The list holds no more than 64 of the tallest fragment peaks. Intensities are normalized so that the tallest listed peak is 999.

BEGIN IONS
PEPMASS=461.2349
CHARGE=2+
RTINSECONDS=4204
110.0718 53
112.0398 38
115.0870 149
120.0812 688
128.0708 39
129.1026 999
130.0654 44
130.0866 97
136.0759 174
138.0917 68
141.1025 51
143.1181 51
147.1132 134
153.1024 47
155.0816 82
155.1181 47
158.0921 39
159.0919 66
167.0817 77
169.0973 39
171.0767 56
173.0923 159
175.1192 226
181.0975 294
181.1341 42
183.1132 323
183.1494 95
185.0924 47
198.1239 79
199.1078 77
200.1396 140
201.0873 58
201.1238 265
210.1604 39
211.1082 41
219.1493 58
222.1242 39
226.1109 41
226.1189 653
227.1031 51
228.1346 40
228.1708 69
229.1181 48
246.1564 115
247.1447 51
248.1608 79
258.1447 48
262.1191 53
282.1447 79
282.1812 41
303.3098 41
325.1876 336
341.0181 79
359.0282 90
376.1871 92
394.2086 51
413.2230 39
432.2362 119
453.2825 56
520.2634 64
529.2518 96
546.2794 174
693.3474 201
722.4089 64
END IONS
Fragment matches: 175.1192 y1 | 246.1564 y2 | 432.2362 y3 | 546.2794 y4 | 693.3474 y5 | 229.1181 b2 | 376.1871 b3 | 158.0921 y1-NH3 | 529.2518 y4-NH3 | 211.1082 b2-H2O | 201.1238 a2 | 120.0812 imm(F) | 159.0919 imm(W)
Best candidate: EVFNWAR (prob. 98%)
Chemical formula: C43H60N12O11 | Explained intensity: 27% | Bonds covered: 5 of 6 | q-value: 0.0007 | Protein's organism: Mus musculus

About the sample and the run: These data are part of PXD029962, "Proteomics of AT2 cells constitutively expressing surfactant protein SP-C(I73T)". Sample: Mus musculus. Experimental condition: strain: C57BL/6J; material: isolated lung alveolar type 2 cells; genotype: wild type (WT/CreERT). Digestion of the proteins employed trypsin. The instrument was Q Exactive HF, and the fragmentation method was HCD.